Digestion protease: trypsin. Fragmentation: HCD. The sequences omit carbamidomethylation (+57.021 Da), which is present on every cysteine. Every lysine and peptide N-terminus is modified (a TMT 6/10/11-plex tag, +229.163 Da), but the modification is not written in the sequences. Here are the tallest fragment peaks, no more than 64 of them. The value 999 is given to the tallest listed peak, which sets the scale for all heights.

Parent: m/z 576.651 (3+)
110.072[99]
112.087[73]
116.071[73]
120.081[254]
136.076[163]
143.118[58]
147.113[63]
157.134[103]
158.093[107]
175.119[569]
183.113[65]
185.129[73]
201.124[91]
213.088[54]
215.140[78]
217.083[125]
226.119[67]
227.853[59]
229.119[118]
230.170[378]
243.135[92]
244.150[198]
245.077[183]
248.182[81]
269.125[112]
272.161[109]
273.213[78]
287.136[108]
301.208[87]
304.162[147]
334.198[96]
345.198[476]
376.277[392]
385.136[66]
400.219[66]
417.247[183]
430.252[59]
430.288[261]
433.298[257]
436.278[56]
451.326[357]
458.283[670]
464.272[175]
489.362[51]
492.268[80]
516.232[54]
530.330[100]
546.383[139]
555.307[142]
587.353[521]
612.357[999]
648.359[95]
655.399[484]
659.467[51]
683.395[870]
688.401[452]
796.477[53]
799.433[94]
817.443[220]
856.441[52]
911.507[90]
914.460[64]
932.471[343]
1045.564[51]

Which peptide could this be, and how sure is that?
DLPGALDETGLIER
Certainty: confident

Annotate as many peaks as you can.
175.119 [y1], 304.162 [y2], 417.247 [y3], 530.330 [y4], 587.353 [y5], 688.401 [y6], 817.443 [y7], 932.471 [y8], 1045.564 [y9], 345.198 [b1], 458.283 [b2], 612.357 [b4], 683.395 [b5], 796.477 [b6], 911.507 [b7], 158.093 [y1-NH3], 287.136 [y2-NH3], 400.219 [y3-NH3], 799.433 [y7-H2O], 914.460 [y8-H2O], 430.288 [a2], 655.399 [a5], 157.134 [int. AL-CO], 185.129 [int. AL], 201.124 [int. LD-CO], 215.140 [int. IE-CO], 217.083 [int. DE-CO], 226.119 [int. PGA], 229.119 [int. LD], 243.135 [int. IE], 245.077 [int. DE], 272.161 [int. TGL], 112.087 [immonium R-NH3], 230.170 [cleaved tag]

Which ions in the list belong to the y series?
y1, y2, y3, y4, y5, y6, y7, y8 and y9.

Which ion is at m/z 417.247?
Ion: y3. m/z: 417.247. Corresponds to the last 3 residues (IER), charge 1+.

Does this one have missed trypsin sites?
Zero.